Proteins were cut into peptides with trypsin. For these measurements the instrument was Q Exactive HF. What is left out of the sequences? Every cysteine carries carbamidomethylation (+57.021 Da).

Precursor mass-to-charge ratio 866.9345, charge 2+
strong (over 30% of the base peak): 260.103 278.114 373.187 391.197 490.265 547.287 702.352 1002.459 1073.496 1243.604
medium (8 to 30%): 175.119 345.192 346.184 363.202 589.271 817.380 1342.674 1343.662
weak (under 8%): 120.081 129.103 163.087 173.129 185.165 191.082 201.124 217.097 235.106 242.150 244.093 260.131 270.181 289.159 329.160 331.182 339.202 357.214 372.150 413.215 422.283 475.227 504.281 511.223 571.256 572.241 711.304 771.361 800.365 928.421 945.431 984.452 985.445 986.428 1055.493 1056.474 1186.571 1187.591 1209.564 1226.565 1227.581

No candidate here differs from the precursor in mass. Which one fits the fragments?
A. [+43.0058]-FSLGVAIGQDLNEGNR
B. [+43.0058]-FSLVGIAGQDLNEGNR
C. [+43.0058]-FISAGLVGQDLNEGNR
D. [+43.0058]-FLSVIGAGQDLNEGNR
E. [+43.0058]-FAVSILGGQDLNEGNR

B

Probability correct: 0.90
Assignments:
* 120.081 = F immonium
* 163.087 = a1+
* 173.129 = int. SL-CO
* 175.119 = y1+
* 191.082 = b1+
* 201.124 = int. SL
* 242.150 = int. GIA
* 244.093 = int. QD
* 260.103 = b2-H2O+
* 270.181 = int. LVG
* 278.114 = b2+
* 289.159 = y2+
* 329.160 = y3-NH3+
* 346.184 = y3+
* 357.214 = int. SLVG
* 363.202 = a3+
* 372.150 = int. AGQD
* 373.187 = b3-H2O+
* 391.197 = b3+
* 475.227 = y4+
* 490.265 = b4+
* 547.287 = b5+
* 571.256 = y5-H2O+
* 572.241 = y5-NH3+
* 589.271 = y5+
* 702.352 = y6+
* 817.380 = y7+
* 928.421 = y8-NH3+
* 945.431 = y8+
* 984.452 = y9-H2O+
* 1002.459 = y9+
* 1055.493 = y10-H2O+
* 1056.474 = y10-NH3+
* 1073.496 = y10+
* 1186.571 = y11+
* 1226.565 = y12-NH3+
* 1243.604 = y12+
* 1342.674 = y13+